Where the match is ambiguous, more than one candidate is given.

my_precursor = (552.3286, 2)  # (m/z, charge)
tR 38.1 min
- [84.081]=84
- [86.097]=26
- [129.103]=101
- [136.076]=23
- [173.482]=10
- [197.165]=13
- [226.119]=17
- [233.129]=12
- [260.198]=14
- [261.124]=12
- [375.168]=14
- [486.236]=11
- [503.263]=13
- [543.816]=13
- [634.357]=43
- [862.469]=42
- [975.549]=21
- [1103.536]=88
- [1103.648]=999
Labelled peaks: 1103.648 p | 84.081 imm. K-NH3 | 634.357 y5 | 862.469 y7 | 86.097 imm. L/I | 136.076 imm. Y | 975.549 y8 | 260.198 y2 | 543.816 p-NH3(2+)
Candidate: KIVEPYNKI
Confidence: 90%
Intensity explained: 81%
Bond coverage: 4 of 8
Source protein: Conserved oligomeric Golgi complex subunit 5 (COG5, Q9UP83)
Residues: 151-159
Residues the ladder does not order: V3-E4, P5-N7, K8-I9

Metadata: Sample origin: Homo sapiens. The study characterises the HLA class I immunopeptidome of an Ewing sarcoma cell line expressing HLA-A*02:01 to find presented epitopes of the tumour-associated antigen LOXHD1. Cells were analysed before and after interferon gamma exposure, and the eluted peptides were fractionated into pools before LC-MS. Sample conditions: run type: fraction series; strain: SK-N-MC expressing HLA-A*02:01; material: cells; health: Ewing sarcoma; treatment: untreated; extract: HLA class I peptides (bb7.2 immunoprecipitation); fraction: 6. Protease digestion: not performed. MS/MS acquired on Orbitrap Fusion.